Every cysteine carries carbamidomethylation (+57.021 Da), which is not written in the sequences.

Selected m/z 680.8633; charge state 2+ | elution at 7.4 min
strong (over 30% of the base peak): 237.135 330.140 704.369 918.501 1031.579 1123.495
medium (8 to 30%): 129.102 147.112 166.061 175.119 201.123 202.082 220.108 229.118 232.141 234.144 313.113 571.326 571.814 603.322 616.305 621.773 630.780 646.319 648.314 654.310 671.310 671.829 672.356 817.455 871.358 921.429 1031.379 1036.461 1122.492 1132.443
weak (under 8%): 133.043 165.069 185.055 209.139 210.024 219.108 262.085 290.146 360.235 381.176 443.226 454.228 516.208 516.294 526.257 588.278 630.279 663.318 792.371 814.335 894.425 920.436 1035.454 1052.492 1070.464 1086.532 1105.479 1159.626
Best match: SNQITITNEKGR (0.99)
Bonds covered: 9 of 11
Observed mass: 1359.712 Da
Order not shown by the fragments: S1-N2, N8-E9
Fragment ions: y1 = 175.119, y2 = 232.141, y3 = 360.235, y5 = 603.322, y6 = 704.369, y7 = 817.455, y8 = 918.501, y9 = 1031.579, y9++ = 516.294, b2 = 202.082, b3 = 330.140, b4 = 443.226, y10-H2O++ = 571.326, y10-NH3++ = 571.814, b2-NH3 = 185.055, b3-NH3 = 313.113, b5-H2O = 526.257, precursor-NH3++ = 672.356

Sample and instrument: The protease used was trypsin. Fragmentation type: HCD.